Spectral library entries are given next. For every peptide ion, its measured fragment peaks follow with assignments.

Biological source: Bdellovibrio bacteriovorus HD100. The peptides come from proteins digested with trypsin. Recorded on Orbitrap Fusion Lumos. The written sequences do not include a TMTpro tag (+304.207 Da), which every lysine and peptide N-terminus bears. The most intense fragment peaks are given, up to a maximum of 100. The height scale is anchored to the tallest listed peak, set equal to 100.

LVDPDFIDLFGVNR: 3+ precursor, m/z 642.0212
120.080	53 "imm F"
175.118	6 "y1"
201.123	3 "int(ID-CO)"
213.086	20 "int(DP)"
226.817	22
226.832	4
229.117	3 "int(ID)"
233.164	6 "int(FI-CO)"
255.108	2
261.159	3 "int(FI)"
272.134	10 "y2-NH3"
289.160	5 "y2"
305.214	3 "cleaved tag"
314.149	4
318.180	2 "int(LFG)"
328.113	7 "int(DPD)"
332.159	3
360.154	6 "int(PDF)"
371.203	2 "y3-NH3"
376.185	7 "int(DFI)"
388.228	4 "y3"
390.302	5 "a1"
411.195	2
418.298	24 "b1"
422.738	2
427.233	4
428.224	4 "y4-NH3"
433.206	4 "int(DLFG)"
445.249	41 "y4"
475.179	2 "int(DPDF)"
489.374	2 "a2"
517.366	22 "b2"
529.818	1
542.258	1
558.260	1
560.406	1
575.291	5 "y5-NH3"
588.265	5 "int(PDFID)"
592.317	50 "y5"
631.389	5
632.392	100 "b3"
688.376	3 "y6-NH3"
689.370	1
705.401	37 "y6"
745.393	2
796.727	1
802.417	3 "y7-H2O"
803.404	3 "y7-NH3"
820.427	69 "y7"
826.470	1
843.471	3
844.471	98 "b5"
915.507	1 "y8-H2O"
933.510	19 "y8"
963.544	8 "a6"
991.537	26 "b6"
1080.578	6 "y9"
1104.620	1 "b7"
1155.944	1
1195.604	4 "y10"
1219.650	6 "b8"
1220.636	2
1394.231	1
1405.078	1
1683.507	1
ID confidence: 99%

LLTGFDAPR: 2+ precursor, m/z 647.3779
212.139	3
226.822	14
229.128	1
230.170	5
232.177	2
233.180	3
255.145	22 "y2-NH3"
264.182	1
272.172	13 "y2"
305.214	7 "cleaved tag"
307.187	2
320.124	2 "int(GFD)"
323.225	2
325.198	2 "y3-H2O"
326.181	6 "y3-NH3"
343.208	100 "y3"
353.194	2
390.303	10 "a1"
404.283	1
418.298	28 "b1"
420.242	4
421.171	3 "int(TGFD)"
421.244	5
441.210	3 "y4-NH3"
451.319	3
458.235	2 "y4"
492.209	1
503.389	1 "a2"
505.331	2
506.333	2
517.367	1
531.382	15 "b2"
533.326	3
534.328	12
569.361	6
576.333	2
595.378	2
617.399	5
625.401	9
632.430	8 "b3"
638.899	11
662.320	5 "y6"
689.452	8 "b4"
745.301	1
763.372	10 "y7"
790.407	2
792.414	1
808.525	2 "a5"
836.523	3 "b5"
859.429	1 "y8-NH3"
876.454	17 "y8"
951.546	41 "b6"
976.591	1
980.603	1
981.600	1
982.603	2
989.534	5
994.589	2 "a7"
1022.583	9 "b7"
1043.564	1
1061.578	4
1064.586	7
1072.650	1
1090.583	1
1091.714	9
1094.596	1
1115.578	6
1121.592	6
1132.609	53
1134.611	40
1138.627	48
ID confidence: 99%